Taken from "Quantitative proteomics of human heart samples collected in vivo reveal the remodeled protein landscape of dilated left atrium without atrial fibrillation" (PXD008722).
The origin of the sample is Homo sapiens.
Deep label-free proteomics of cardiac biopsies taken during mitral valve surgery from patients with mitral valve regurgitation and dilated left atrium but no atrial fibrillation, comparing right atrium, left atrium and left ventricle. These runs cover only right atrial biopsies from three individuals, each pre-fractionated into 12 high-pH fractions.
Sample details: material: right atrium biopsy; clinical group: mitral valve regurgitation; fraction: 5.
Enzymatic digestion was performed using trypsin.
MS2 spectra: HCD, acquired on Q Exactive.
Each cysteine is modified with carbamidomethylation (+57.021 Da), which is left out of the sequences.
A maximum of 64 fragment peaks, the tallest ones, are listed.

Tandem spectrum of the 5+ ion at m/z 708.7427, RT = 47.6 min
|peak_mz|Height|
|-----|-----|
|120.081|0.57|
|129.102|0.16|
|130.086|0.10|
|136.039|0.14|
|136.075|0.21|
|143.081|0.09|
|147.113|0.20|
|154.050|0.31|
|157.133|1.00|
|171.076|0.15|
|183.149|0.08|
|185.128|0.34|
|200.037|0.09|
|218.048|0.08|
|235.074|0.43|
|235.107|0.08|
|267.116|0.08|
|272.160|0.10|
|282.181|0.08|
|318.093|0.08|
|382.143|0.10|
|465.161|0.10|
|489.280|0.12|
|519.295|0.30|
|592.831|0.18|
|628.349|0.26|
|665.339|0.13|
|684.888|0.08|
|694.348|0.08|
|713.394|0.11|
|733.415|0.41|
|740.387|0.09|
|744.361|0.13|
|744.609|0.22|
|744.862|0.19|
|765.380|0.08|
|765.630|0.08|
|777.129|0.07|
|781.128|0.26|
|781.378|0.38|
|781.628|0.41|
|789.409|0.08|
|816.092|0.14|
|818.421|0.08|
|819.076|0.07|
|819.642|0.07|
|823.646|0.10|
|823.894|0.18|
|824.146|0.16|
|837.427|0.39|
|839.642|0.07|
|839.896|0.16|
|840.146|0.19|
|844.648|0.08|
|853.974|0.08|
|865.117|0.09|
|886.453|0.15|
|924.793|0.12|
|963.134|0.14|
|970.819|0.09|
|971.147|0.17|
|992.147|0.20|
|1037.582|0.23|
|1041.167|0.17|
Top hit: ALSM[Oxidation]FSDDFGSFM[Oxidation]RPHSEPLAFPARPGGAGNIK [0.99]
Mods: oxidation on M4 and oxidation on M13 | Formula: C157H235N43O47S2 | Precursor mass error: +0.3 ppm | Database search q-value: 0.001 | Protein's organism: Homo sapiens | Stretches of unproven order: A1-L2, M13-E18, P23-R25, P26-I32
Assigned peaks: 157.133 = a2+, 120.081 = immonium F, 235.074 = SM[Oxidation] internal, 733.415 = y15++, 837.427 = y24+++, 185.128 = b2+, 519.295 = y11++, 628.349 = y13++, 1037.582 = y11+, 992.147 = y28+++, 147.113 = y1+, 592.831 = y12++, 1041.167 = y29+++, 129.102 = y1-H2O+, 886.453 = y25+++, 963.134 = y27+++, 489.280 = y15+++, 924.793 = y26+++, 713.394 = y8+, 130.086 = y1-NH3+, 465.161 = FSDD internal, 272.160 = b3+, 382.143 = SM[Oxidation]F internal, 740.387 = y21+++, 684.888 = y14++, 789.409 = y22+++, 318.093 = SDD internal, 235.107 = FS internal, 282.181 = PLA internal, 818.421 = y23+++